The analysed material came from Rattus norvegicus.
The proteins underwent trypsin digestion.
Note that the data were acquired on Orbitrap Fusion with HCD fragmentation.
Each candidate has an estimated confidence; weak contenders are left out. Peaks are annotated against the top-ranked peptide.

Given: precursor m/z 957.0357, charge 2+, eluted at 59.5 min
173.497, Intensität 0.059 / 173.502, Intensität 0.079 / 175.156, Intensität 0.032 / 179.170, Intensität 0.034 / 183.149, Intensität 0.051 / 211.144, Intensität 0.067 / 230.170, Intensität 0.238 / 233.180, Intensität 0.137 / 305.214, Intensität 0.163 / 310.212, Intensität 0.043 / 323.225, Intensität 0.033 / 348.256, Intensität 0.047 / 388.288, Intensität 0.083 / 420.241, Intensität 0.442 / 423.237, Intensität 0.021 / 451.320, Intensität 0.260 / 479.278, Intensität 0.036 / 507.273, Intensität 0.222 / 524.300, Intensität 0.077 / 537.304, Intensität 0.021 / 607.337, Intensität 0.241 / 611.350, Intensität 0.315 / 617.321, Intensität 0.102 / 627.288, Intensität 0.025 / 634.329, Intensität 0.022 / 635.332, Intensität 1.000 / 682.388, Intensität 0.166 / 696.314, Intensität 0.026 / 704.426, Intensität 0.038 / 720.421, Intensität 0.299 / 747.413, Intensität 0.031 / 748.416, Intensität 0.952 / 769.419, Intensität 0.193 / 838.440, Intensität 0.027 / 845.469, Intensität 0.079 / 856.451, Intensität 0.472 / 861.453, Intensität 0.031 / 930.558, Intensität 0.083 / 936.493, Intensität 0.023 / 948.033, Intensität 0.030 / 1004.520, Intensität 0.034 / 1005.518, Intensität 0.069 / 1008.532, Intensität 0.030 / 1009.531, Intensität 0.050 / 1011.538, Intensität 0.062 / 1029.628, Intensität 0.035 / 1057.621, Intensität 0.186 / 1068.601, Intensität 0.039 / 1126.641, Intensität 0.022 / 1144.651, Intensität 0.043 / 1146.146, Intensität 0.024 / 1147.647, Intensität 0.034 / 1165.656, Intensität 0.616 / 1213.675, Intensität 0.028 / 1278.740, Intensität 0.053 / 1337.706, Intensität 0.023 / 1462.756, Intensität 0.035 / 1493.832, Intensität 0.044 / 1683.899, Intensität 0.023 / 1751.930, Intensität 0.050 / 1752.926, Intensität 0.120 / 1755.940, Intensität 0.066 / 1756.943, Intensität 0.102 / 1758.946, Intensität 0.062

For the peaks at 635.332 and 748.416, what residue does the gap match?
Between the peaks lies a gap of 113.084, matching leucine or isoleucine (L/I), for which the residue mass is 113.084.

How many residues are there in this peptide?
The peptide has 12 residues.

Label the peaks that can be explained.
y1 +K(tmtpro): 451.320
y2 +C(cam): 611.350
y3 +A: 682.388
y4 +S: 769.419
y5 +S: 856.451
y7 +LV: 1068.601
y8 +P: 1165.656
y9 +L: 1278.740
y11 +SQ: 1493.832
y11++: 747.413
b1 +(tmtpro)-D: 420.241
b2 +S: 507.273
b3 +Q: 635.332
b4 +L: 748.416
b5 +P: 845.469
b7 +LV: 1057.621
b8 +S: 1144.651
b11 +SAC(cam): 1462.756
y5-H2O: 838.440
y8-H2O: 1147.647
b3-H2O: 617.321
b8-H2O: 1126.641
b9-H2O: 1213.675
a2: 479.278
a3: 607.337
a4: 720.421
a7: 1029.628
parent-H2O++: 948.033
internal LP-CO: 183.149
internal LP: 211.144
internal PLV: 310.212
whole tag: 305.214

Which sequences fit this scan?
{"(tmtpro)-DSQLPLVSSAC(cam)K(tmtpro)": "99%"}